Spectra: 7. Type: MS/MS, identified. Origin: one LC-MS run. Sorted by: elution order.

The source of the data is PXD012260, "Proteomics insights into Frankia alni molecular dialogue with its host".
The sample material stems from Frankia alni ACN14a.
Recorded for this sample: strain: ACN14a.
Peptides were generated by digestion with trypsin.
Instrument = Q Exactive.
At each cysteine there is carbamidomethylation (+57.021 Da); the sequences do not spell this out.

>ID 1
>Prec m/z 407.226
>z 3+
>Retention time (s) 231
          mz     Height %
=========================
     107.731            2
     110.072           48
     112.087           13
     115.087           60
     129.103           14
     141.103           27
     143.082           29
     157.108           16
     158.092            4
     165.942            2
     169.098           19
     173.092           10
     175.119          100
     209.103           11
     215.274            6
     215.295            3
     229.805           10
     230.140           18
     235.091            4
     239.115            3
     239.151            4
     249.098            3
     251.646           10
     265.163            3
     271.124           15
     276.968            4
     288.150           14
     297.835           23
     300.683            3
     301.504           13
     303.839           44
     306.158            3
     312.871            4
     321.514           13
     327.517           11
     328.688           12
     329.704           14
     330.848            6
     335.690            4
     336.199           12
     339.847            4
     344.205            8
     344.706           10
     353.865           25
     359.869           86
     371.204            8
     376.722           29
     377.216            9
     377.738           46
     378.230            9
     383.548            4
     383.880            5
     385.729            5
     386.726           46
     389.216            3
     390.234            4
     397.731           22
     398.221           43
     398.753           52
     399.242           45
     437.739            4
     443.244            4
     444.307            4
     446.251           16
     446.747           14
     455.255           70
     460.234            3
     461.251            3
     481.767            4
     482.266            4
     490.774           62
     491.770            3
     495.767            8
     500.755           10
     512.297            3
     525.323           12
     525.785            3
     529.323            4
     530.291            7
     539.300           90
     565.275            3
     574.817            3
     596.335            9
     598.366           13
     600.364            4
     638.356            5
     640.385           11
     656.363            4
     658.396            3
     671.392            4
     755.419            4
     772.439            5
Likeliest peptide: AAPAHTAAPTRR - 0.99
Monoisotopic mass: 1218.6582 Da
Labelled peaks:
175.119: y1 +R
529.323: y4 +PTR
265.163: y4(2+)
600.364: y5 +A
300.683: y5(2+)
671.392: y6 +A
336.199: y6(2+)
772.439: y7 +T
386.726: y7(2+)
455.255: y8(2+) +H
490.774: y9(2+) +A
327.517: y9(3+)
539.300: y10(2+) +P
359.869: y10(3+)
574.817: y11(2+) +A
383.548: y11(3+)
143.082: b2 +AA
157.108: y1-H2O
158.092: y1-NH3
512.297: y4-NH3
755.419: y7-NH3
446.251: y8-H2O(2+)
446.747: y8-NH3(2+)
481.767: y9-H2O(2+)
482.266: y9-NH3(2+)
530.291: y10-H2O(2+)
115.087: a2
141.103: int AP-CO
169.098: int AP
173.092: int TA
209.103: int AH
239.115: int HT
306.158: int PAH
110.072: H immonium
112.087: R-NH3 immonium
383.880: y11(3+) 13C

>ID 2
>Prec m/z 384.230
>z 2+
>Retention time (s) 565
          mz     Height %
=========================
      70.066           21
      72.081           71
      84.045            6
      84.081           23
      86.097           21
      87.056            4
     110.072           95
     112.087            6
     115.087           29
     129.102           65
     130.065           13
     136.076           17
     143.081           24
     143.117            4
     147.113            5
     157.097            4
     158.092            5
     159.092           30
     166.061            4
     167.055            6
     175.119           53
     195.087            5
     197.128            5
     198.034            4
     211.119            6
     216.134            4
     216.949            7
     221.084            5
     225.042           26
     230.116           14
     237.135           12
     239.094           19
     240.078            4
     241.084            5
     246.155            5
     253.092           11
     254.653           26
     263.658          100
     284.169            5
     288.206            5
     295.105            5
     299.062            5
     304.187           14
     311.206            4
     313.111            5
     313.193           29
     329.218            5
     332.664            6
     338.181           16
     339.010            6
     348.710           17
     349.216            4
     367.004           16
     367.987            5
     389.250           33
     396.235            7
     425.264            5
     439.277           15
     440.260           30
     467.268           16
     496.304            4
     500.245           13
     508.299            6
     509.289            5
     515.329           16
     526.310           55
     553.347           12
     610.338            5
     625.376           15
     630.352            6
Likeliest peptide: AAVHTLR - 0.99
Monoisotopic mass: 766.4450 Da
Labelled peaks:
175.119: y1 +R
288.206: y2 +L
389.250: y3 +T
526.310: y4 +H
263.658: y4(2+)
625.376: y5 +V
313.193: y5(2+)
348.710: y6(2+) +A
143.081: b2 +AA
158.092: y1-NH3
508.299: y4-H2O
509.289: y4-NH3
254.653: y4-H2O(2+)
304.187: y5-H2O(2+)
115.087: a2
237.135: int VH
338.181: int VHT
72.081: V immonium
86.097: L/I immonium
110.072: H immonium
112.087: R-NH3 immonium

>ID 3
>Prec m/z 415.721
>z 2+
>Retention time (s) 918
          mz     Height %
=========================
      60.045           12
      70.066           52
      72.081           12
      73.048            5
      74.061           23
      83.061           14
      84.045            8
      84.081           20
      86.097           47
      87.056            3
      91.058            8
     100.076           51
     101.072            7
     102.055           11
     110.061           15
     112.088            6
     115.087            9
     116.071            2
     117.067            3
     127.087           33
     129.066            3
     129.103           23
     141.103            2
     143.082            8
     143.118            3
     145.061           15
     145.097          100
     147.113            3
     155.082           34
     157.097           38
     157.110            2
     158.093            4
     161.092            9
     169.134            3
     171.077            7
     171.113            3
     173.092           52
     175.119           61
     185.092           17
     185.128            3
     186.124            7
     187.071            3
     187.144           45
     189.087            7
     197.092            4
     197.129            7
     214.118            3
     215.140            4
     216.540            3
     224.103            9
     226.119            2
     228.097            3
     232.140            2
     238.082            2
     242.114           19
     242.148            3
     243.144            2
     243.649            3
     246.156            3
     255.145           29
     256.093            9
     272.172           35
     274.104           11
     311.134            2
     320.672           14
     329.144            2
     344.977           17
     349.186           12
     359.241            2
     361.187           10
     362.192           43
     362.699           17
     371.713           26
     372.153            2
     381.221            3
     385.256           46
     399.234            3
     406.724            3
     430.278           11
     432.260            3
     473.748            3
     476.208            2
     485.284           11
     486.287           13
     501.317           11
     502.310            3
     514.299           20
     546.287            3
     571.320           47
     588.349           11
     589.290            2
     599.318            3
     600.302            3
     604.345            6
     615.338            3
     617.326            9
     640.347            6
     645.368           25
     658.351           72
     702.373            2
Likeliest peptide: ATSGELPR - 0.99
Monoisotopic mass: 829.4294 Da
Labelled peaks:
175.119: y1 +R
272.172: y2 +P
385.256: y3 +L
514.299: y4 +E
571.320: y5 +G
658.351: y6 +S
173.092: b2 +AT
157.110: y1-H2O
158.093: y1-NH3
255.145: y2-NH3
640.347: y6-H2O
320.672: y6-H2O(2+)
155.082: b2-H2O
242.114: b3-H2O
145.097: a2
117.067: int SG-CO
145.061: int SG
161.092: int TS-CO
171.077: int TS-H2O
187.071: int GE
189.087: int TS
256.093: int SGE-H2O
274.104: int SGE
60.045: S immonium
70.066: P immonium
74.061: T immonium
84.045: E-H2O immonium
86.097: L/I immonium
102.055: E immonium
112.088: R-NH3 immonium

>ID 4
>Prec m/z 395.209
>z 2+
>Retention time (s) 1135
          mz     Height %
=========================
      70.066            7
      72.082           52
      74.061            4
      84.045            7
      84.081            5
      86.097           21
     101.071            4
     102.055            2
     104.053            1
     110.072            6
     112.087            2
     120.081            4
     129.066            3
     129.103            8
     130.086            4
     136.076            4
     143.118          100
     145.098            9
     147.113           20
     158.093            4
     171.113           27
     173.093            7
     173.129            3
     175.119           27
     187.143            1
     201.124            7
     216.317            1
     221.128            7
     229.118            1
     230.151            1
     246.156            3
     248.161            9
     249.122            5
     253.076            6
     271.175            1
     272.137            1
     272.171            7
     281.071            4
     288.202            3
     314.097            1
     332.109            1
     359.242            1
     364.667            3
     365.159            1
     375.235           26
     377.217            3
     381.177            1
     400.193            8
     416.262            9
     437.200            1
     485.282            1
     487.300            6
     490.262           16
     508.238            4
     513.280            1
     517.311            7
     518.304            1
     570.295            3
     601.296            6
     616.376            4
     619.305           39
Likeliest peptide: AVEDSLR - 0.98
Monoisotopic mass: 788.4028 Da
Labelled peaks:
175.119: y1 +R
288.202: y2 +L
375.235: y3 +S
490.262: y4 +D
619.305: y5 +E
171.113: b2 +AV
158.093: y1-NH3
271.175: y2-NH3
601.296: y5-H2O
143.118: a2
173.129: int SL-CO
201.124: int SL
229.118: int VE
314.097: int EDS-H2O
332.109: int EDS
72.082: V immonium
84.045: E-H2O immonium
86.097: L/I immonium
102.055: E immonium
112.087: R-NH3 immonium

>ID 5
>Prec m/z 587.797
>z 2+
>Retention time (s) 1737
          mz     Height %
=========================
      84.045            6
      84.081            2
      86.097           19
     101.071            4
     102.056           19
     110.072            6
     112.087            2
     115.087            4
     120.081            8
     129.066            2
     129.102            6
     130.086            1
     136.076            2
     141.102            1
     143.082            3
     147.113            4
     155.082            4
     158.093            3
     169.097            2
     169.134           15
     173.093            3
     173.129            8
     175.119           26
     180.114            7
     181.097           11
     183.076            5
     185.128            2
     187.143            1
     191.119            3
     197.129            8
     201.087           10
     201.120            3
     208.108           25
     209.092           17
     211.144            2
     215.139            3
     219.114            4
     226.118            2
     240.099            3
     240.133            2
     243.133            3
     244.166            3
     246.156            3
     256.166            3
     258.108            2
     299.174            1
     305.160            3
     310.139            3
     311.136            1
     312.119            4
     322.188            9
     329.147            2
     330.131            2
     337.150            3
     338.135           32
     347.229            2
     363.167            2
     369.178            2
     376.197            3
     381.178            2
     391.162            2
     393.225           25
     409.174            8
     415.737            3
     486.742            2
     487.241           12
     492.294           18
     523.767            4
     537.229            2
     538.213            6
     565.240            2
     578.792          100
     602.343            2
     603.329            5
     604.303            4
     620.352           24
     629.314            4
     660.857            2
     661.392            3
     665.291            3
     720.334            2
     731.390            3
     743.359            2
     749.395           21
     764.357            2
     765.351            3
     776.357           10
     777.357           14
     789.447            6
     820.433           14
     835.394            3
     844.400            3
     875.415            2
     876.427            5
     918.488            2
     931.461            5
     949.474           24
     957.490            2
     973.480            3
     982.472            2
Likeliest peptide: QPEAEQVAFR - 0.99
Monoisotopic mass: 1173.5778 Da
Labelled peaks:
175.119: y1 +R
322.188: y2 +F
393.225: y3 +A
492.294: y4 +V
620.352: y5 +Q
749.395: y6 +E
820.433: y7 +A
949.474: y8 +E
523.767: y9(2+) +P
226.118: b2 +QP
158.093: y1-NH3
305.160: y2-NH3
376.197: y3-NH3
603.329: y5-NH3
731.390: y6-H2O
931.461: y8-H2O
208.108: b2-H2O
209.092: b2-NH3
337.150: b3-H2O
338.135: b3-NH3
409.174: b4-NH3
537.229: b5-H2O
538.213: b5-NH3
665.291: b6-H2O
764.357: b7-H2O
835.394: b8-H2O
982.472: b9-H2O
101.071: a1
578.792: parent-H2O(2+)
173.093: int EA-CO
183.076: int EA-H2O
191.119: int AF-CO
201.087: int EA
219.114: int AF
240.099: int EQ-H2O
258.108: int EQ
299.174: int QVA
311.136: int AEQ-H2O
312.119: int EAE-H2O
329.147: int AEQ
330.131: int EAE
84.045: E-H2O immonium
102.056: E immonium
112.087: R-NH3 immonium
120.081: F immonium
Looks chimeric with: AALEGAGASVTVK/2 at m/z 587.33, with b2 143.082, y1 147.113, b3 256.166, y3 347.229, y7 661.392, y9 789.447, y10 918.488

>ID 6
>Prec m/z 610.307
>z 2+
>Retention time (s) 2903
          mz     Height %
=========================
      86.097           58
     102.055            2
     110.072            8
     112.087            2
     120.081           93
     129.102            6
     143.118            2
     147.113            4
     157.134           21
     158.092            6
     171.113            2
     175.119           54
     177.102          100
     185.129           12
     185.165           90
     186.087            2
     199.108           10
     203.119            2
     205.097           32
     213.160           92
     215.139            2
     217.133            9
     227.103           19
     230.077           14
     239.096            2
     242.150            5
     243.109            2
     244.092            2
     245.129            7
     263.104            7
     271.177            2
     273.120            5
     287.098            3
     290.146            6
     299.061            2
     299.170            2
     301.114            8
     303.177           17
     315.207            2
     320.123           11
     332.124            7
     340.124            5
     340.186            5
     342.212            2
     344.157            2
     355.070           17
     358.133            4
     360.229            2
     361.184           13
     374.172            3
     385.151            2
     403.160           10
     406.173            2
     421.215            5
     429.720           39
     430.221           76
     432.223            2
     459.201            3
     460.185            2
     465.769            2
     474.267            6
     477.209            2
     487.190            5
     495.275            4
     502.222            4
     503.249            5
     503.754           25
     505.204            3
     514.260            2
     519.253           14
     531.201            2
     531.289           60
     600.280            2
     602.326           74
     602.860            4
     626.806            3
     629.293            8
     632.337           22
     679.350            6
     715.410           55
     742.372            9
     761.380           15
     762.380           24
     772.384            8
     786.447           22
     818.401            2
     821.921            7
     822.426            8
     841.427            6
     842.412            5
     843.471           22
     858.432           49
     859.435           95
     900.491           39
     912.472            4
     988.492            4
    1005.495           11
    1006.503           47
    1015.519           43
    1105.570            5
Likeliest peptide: GFDGGALAGLADR - 0.99
Monoisotopic mass: 1218.5993 Da
Labelled peaks:
175.119: y1 +R
290.146: y2 +D
361.184: y3 +A
474.267: y4 +L
531.289: y5 +G
602.326: y6 +A
715.410: y7 +L
786.447: y8 +A
843.471: y9 +G
900.491: y10 +G
1015.519: y11 +D
205.097: b2 +GF
320.123: b3 +D
505.204: b6 +GGA
859.435: b10
158.092: y1-NH3
273.120: y2-NH3
344.157: y3-NH3
514.260: y5-NH3
487.190: b6-H2O
600.280: b7-H2O
841.427: b10-H2O
177.102: a2
477.209: a6
143.118: int GL-CO
157.134: int AL-CO
171.113: int GL
185.129: int AL
186.087: int GGA
230.077: int DGG
242.150: int GAL
263.104: int FD
299.170: int GGAL
301.114: int DGGA
86.097: L/I immonium
112.087: R-NH3 immonium
120.081: F immonium
Looks chimeric with: IVFPELSEQR/2 at m/z 609.33, with b2 213.160, y2 303.177, b3 360.229, y3 432.223, y4 519.253, y5 632.337, y6 761.380, y7 858.432, y8 1005.495

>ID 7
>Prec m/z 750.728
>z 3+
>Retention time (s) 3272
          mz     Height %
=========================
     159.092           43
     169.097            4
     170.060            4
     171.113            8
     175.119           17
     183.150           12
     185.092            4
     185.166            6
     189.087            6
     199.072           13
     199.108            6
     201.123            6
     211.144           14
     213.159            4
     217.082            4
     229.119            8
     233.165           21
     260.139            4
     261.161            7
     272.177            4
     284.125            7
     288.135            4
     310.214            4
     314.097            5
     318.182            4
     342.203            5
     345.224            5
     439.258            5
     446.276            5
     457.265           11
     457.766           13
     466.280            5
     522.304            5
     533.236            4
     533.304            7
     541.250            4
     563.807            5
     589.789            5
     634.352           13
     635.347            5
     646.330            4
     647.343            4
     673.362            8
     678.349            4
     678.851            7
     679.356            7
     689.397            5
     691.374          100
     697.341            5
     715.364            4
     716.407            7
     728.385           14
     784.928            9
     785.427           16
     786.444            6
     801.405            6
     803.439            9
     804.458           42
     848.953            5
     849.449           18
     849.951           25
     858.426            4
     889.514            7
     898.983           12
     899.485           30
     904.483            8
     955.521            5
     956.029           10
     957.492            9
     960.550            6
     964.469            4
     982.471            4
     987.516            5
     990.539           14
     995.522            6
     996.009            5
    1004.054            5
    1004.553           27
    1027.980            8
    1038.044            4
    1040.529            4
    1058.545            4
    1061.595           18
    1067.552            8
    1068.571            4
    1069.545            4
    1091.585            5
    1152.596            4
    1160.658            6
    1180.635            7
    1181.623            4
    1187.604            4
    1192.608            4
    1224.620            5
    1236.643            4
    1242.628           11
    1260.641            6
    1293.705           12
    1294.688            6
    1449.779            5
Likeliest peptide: LFGFAQHGVTTTWLGTSTGLR - 0.99
Monoisotopic mass: 2249.1593 Da
Labelled peaks:
175.119: y1 +R
345.224: y3 +GL
446.276: y4 +T
533.304: y5 +S
634.352: y6 +T
691.374: y7 +G
804.458: y8 +L
990.539: y9 +W
1091.585: y10 +T
647.343: y12(2+) +TT
1449.779: y14 +GV
995.522: y19(2+)
261.161: b2 +LF
318.182: b3 +G
801.405: b7
858.426: b8 +G
957.492: b9 +V
1058.545: b10 +T
1260.641: b12 +TT
673.362: y7-H2O
786.444: y8-H2O
646.330: b6-H2O
1040.529: b10-H2O
1242.628: b12-H2O
233.165: a2
171.113: int LG
189.087: int TS
201.123: int VT
260.139: int TW-CO
288.135: int TW
159.092: W immonium